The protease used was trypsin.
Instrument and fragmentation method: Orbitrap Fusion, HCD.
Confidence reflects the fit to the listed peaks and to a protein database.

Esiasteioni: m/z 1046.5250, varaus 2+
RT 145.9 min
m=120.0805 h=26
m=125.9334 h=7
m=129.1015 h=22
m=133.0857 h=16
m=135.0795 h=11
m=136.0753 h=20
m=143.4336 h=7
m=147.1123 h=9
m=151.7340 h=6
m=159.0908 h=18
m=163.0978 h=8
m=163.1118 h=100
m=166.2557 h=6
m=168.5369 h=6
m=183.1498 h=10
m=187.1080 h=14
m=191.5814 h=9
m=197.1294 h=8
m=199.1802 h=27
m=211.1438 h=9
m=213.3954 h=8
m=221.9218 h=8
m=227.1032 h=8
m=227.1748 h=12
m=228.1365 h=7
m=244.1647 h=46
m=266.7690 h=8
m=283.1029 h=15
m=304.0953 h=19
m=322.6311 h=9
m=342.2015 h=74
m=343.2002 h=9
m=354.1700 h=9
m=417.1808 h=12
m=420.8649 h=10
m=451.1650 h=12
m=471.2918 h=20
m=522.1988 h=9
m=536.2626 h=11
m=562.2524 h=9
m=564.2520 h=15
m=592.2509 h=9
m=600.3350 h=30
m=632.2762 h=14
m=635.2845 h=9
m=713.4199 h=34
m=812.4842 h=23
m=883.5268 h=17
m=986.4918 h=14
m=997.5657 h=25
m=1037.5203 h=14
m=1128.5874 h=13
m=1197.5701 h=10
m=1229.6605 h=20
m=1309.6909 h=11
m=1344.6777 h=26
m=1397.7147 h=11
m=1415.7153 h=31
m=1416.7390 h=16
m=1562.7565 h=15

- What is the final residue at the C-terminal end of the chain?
  K = lysine.

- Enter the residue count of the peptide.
  Its length is 19 residues.

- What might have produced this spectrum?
  - ILDMGFADTMNAVIENLPK | 0.99

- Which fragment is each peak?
  m/z 147.1123: y1 +K
m/z 244.1647: y2 +P
m/z 471.2918: y4 +NL
m/z 600.3350: y5 +E
m/z 713.4199: y6 +I
m/z 812.4842: y7 +V
m/z 883.5268: y8 +A
m/z 997.5657: y9 +N
m/z 1229.6605: y11 +TM
m/z 1344.6777: y12 +D
m/z 1415.7153: y13 +A
m/z 227.1748: b2 +IL
m/z 342.2015: b3 +D
m/z 129.1015: y1-H2O
m/z 1397.7147: y13-H2O
m/z 199.1802: a2
m/z 1037.5203: parent-H2O²⁺
m/z 183.1498: int. LP-CO
m/z 211.1438: int. LP
m/z 304.0953: int. DMG
m/z 417.1808: int. LDMG
m/z 451.1650: int. DMGF
m/z 120.0805: immonium F

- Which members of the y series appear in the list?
  y1, y2, y4, y5, y6, y7, y8, y9, y11, y12 and y13.

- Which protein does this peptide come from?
  Probable ATP-dependent RNA helicase DDX10 (DDX10, Q13206), residues 227 to 245.